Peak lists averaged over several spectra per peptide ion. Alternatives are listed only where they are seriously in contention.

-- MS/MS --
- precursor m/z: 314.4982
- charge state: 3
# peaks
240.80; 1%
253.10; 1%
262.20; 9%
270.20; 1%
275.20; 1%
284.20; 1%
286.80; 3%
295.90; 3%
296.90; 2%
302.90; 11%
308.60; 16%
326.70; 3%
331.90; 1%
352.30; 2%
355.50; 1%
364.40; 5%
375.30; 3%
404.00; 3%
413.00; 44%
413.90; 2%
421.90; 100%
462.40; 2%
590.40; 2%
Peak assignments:
| m/z | ion |
|---|---|
| 262.20 | y2 |
| 375.30 | y3 |
| 590.40 | y5 |
| 295.90 | y5++ |
| 364.40 | y6++ |
| 421.90 | y7++ |
| 286.80 | y5-H2O++ |
| 413.00 | y7-H2O++ |
| 308.60 | precursor-H2O+++ |
Possible peptides: {"VDHQSLSR": "99%"}
Modifications: none | Bond coverage: 5 of 7 | Protein: Vitellogenin-1 (VTG1, P87498)

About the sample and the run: organism=Gallus gallus. Fragmentation was done with CID. Fragment m/z values are accurate only to about 0.5.